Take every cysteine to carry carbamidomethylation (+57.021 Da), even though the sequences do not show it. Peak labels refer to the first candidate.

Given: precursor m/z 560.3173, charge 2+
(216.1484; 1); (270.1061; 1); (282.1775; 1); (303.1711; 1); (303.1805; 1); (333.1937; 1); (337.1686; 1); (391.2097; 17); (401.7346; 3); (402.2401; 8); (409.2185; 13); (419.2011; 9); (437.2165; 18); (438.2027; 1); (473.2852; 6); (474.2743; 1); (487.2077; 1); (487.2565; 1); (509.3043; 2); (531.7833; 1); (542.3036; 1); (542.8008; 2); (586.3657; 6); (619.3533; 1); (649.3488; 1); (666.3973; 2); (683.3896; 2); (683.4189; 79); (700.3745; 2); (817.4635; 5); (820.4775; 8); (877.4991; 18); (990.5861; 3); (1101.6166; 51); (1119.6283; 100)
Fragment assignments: precursor (1119.6283), y7 (683.4189), b4 (437.2165), y9 (877.4991), a4 (409.2185), b4-H2O (419.2011), y4 (402.2401), y8 (820.4775), y5 (473.2852), y6 (586.3657), b8 (817.4635), y10 (990.5861), b7-H2O (700.3745), y7-NH3 (666.3973), PIAVAG internal (509.3043), y3 (303.1805)
Ranking:
- EIGHPIAVAGR, high
Modified residues: none
Calculated monoisotopic mass: 1118.6196 Da
Mass error: +0.4 ppm
Bond coverage: 8 of 10
From protein: Uncharacterized protein (CCNA_03063, A0A0H3CAN2)
Measured neutral mass: 1118.620 Da

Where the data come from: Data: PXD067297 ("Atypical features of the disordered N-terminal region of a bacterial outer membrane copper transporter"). The biological source of the sample is Caulobacter vibrioides NA1000. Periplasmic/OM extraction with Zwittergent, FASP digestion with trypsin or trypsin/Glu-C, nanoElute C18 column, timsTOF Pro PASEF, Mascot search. Digest: trypsin. Spectra from timsTOF Pro.